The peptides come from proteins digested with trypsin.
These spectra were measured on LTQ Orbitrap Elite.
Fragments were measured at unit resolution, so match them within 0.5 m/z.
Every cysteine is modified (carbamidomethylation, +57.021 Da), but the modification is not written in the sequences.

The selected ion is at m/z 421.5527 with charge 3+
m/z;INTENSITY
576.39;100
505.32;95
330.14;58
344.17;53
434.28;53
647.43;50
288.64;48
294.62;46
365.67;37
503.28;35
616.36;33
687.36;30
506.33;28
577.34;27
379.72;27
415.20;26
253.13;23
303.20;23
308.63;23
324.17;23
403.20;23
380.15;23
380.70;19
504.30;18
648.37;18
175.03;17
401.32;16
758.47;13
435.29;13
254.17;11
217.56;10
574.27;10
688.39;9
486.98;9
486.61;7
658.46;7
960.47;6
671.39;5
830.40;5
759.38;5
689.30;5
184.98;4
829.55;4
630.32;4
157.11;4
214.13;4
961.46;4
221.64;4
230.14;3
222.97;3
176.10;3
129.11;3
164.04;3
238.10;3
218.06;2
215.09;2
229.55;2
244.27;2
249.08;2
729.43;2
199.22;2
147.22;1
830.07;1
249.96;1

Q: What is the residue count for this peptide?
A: A total of 13 residues.

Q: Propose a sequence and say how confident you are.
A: RIGSSSVAASDGR
Confidence: confident, 99%
Competing matches: n/a

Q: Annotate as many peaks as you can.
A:
y1: 175.03
y4: 434.28
y5: 505.32
y6: 576.39
y6++: 288.64
b6++: 294.62
b7: 687.36
b7++: 344.17
b8: 758.47
b8++: 379.72
b9: 829.55
b9++: 415.20
y1-H2O: 157.11
y2-H2O: 214.13
y7-NH3: 658.46
a1: 129.11
y5++ or b2-NH3: 253.13
y4 isotope: 435.29
y5 isotope: 506.33
y6 isotope: 577.34
b7 isotope: 688.39
b8 isotope: 759.38

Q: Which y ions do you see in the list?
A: y1, y4, y5 and y6.

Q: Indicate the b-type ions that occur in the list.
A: b6, b7, b8 and b9.

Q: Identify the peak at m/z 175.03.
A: mz=175.03; ion=y1; description=the last residue (R), charge 1+

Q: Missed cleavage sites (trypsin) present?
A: Uncut after R1; total 1.